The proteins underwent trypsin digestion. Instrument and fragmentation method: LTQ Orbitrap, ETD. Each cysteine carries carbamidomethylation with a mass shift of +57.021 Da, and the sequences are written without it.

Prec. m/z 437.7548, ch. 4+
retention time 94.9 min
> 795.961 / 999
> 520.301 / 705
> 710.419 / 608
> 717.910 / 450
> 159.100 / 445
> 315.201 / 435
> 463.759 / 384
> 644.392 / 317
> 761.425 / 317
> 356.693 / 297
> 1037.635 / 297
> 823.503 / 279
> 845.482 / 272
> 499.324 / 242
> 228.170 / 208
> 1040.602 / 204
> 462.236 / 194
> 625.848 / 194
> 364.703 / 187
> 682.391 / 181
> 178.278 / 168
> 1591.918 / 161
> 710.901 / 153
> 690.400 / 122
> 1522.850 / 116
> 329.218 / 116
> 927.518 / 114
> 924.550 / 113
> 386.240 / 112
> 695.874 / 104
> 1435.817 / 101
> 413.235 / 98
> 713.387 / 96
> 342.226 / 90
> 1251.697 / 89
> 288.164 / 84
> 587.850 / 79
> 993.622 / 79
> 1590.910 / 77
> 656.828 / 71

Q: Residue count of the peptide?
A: Number of residues: 15.

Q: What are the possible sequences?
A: LPTGINPLTLHIM[Oxidation]RR, 99%

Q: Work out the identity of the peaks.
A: 159.10 [z(1)] | 228.17 [c(2)] | 288.16 [z(4)++] | 315.20 [z(2)] | 329.22 [c(3)] | 356.69 [z(5)++] | 386.24 [c(4)] | 413.24 [z(6)++] | 462.24 [z(3)] | 463.76 [z(7)++] | 499.32 [c(5)] | 520.30 [z(8)++] | 587.85 [c(11)++] | 625.85 [z(10)++] | 644.39 [c(12)++] | 682.39 [z(11)++] | 710.42 [c(7)] | 710.90 [z(12)++] | 713.39 [z(5)+H] | 717.91 [c(13)++] | 761.43 [z(13)++] | 795.96 [c(14)++] | 823.50 [c(8)] | 924.55 [c(9)] | 927.52 [z(7)+H] | 1037.64 [c(10)] | 1040.60 [z(8)+H] | 1251.70 [z(10)+H] | 1522.85 [z(13)+H] | 1590.91 [c(14)]